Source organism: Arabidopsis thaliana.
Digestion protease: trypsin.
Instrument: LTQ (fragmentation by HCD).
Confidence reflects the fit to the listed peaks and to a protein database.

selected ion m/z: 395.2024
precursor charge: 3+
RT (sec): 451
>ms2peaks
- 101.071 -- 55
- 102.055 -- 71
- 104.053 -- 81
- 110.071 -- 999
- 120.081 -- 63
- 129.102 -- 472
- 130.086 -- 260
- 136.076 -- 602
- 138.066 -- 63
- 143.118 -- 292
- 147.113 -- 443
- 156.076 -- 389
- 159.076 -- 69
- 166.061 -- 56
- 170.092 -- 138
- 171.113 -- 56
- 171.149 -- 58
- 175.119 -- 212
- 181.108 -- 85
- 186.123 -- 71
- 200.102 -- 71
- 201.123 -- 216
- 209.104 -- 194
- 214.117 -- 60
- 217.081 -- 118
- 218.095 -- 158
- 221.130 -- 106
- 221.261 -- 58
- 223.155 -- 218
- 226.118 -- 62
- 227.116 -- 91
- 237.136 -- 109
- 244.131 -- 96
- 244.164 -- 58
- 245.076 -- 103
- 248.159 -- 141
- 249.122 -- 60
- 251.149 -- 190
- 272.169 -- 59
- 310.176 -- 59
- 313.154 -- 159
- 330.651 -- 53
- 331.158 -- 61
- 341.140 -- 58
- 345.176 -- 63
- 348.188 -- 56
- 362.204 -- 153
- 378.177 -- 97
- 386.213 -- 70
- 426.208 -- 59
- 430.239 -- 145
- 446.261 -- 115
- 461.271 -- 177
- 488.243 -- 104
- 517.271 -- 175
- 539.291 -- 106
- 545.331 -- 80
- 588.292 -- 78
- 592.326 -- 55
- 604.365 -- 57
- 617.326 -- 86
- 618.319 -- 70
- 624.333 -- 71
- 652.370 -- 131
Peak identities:
y1+	147.113
y2+	248.159
y3+	362.204
y4+	461.271
y5+	624.333
b2+	244.131
b3+	331.158
y1-H2O+	129.102
y1-NH3+	130.086
y3-NH3+	345.176
b2-H2O+	226.118
b3-H2O+	313.154
imm(Q)	101.071
imm(Y)	136.076
Suggested sequence: KDSQTYVNTK
Assignment confidence: 0.99
Theoretical neutral mass: 1182.5881 Da
Share of listed intensity explained: 31%
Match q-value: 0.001
Observed mass: 1182.585 Da